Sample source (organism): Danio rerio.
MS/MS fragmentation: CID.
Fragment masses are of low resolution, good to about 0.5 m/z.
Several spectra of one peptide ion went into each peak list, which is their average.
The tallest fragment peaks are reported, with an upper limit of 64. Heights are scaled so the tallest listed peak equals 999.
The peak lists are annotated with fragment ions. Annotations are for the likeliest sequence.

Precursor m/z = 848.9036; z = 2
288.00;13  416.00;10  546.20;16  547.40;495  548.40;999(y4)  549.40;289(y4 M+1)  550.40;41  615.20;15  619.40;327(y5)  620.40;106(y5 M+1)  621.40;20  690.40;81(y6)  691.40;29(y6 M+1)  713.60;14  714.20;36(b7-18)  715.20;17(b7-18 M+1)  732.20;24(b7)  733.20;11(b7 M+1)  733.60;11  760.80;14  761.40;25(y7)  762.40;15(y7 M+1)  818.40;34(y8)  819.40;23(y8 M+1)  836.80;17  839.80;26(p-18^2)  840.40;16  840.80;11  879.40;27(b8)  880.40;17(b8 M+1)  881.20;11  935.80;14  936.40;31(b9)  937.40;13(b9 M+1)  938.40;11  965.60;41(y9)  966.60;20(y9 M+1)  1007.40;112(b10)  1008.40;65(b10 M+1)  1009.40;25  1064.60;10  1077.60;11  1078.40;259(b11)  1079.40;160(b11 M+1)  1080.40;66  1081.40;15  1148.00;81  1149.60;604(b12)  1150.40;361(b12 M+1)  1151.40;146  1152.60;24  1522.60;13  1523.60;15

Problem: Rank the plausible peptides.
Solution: (+42.01)-GDAEMSVFGAAAPYLR
Certainty: firm